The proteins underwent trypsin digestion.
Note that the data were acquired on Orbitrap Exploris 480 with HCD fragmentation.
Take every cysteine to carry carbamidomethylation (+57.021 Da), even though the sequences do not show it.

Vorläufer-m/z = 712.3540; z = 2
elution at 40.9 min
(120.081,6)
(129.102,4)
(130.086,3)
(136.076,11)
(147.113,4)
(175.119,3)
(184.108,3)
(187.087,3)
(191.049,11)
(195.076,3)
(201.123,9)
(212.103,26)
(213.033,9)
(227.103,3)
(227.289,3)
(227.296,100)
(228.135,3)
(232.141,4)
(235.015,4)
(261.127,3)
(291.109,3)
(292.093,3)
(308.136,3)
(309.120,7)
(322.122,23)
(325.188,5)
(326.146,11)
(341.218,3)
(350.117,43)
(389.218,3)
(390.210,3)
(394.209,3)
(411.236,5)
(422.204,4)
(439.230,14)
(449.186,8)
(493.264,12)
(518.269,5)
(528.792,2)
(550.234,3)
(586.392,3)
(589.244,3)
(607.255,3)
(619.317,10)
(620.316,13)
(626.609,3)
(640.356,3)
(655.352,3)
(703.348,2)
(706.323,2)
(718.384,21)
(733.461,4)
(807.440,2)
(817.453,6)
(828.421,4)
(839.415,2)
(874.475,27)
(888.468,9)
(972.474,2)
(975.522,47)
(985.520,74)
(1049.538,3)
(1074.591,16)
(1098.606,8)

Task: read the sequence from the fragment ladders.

The precursor ion at m/z 712.3540 carries charge 2+, so its neutral mass is 1422.693 Da.

Stepping through the y ions from the C-terminus, beginning from water plus a proton (19.018):
y1 175.119: +156.101 = R
y? 390.210: +215.091 = possibly N + T, or Q + S
y? 518.269: +128.059 = Q
y? 619.317: +101.048 = T
y? 718.384: +99.067 = V
y? 817.453: +99.069 = V
y? 874.475: +57.022 = G
y? 975.522: +101.047 = T
y? 1074.591: +99.069 = V
Remaining mass between the last y ion and MH+: 349.11 = a gap that this step does not resolve

b series, N-terminal residue first, counted from a proton (1.007):
b? 350.117: +349.110 = a gap that this step does not resolve
b? 449.186: +99.069 = V
b? 550.234: +101.048 = T
b? 607.255: +57.021 = G
b? 706.323: +99.068 = V

Combined: {349.110}VTGVVTQ{215.091}R. These steps give only the mass of each gap.

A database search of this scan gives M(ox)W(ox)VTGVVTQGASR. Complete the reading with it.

M(ox)W(ox) accounts for the 349.110 gap (calc. 349.110).
GAS accounts for the 215.091 gap (calc. 215.091).
The whole peptide comes to 1422.693 Da, against 1422.693 measured.

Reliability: probable
Marked peaks: 175.119 = y1 +R, 390.210 = y4 +GAS, 518.269 = y5 +Q, 619.317 = y6 +T, 718.384 = y7 +V, 817.453 = y8 +V, 874.475 = y9 +G, 975.522 = y10 +T, 1074.591 = y11 +V, 350.117 = b2 +M(ox)W(ox), 449.186 = b3 +V, 550.234 = b4 +T, 607.255 = b5 +G, 706.323 = b6 +V, 528.792 = y11-H2O++, 589.244 = b5-H2O, 322.122 = a2, 703.348 = precursor-H2O++